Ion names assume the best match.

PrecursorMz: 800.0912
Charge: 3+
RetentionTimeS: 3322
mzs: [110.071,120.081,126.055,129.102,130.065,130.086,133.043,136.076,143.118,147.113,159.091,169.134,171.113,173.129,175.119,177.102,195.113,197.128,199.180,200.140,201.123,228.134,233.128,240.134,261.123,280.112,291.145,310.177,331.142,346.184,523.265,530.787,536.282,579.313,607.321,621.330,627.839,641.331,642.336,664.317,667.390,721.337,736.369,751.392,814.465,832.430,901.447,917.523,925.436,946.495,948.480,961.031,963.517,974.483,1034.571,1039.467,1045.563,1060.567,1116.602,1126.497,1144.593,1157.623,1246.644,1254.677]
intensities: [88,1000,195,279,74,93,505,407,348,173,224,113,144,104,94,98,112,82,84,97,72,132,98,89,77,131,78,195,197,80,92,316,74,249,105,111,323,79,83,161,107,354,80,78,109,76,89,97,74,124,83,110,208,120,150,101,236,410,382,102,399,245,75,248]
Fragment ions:
imm(F)	120.081
y1-H2O	129.102
y1-NH3	130.086
imm(C(cam))	133.043
imm(Y)	136.076
a2	143.118
y1	147.113
internal PV-CO	169.134
b2	171.113
internal SL-CO	173.129
internal PP	195.113
internal PV	197.128
internal VQ-CO	200.140
internal SL	201.123
internal VQ	228.134
y2	310.177
b3	331.142
b9++	523.265
y9++	530.787
y10++	579.313
b11++	621.330
y11++	627.839
b6	664.317
y16++	917.523
y8-NH3	946.495
b8	948.480
y17++	961.031
y8	963.517
y18++	1034.571
y9	1060.567
a10	1116.602
b10	1144.593
y10	1157.623
y11	1254.677
Peptide: GLC(+57.02)FSVQRPVPPPPSLENIYK (prob. 99%)
Modifications: carbamidomethylation on C3; Calculated mass: 2397.2515 Da; Precursor mass error: +0.1 ppm; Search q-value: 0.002; From protein: Uracil-DNA glycosylase (UNG, P13051); Observed mass: 2397.252 Da

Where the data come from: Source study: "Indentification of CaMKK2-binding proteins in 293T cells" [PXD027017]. Origin (species): Homo sapiens. Experimental condition: strain: HEK293T; material: cells; genotype: Flag empty vector; treatment: pull-down control (Flag empty vector); extract: anti-Flag immunoprecipitate. Digestion of the proteins employed trypsin. MS/MS on Q Exactive, fragmentation by HCD.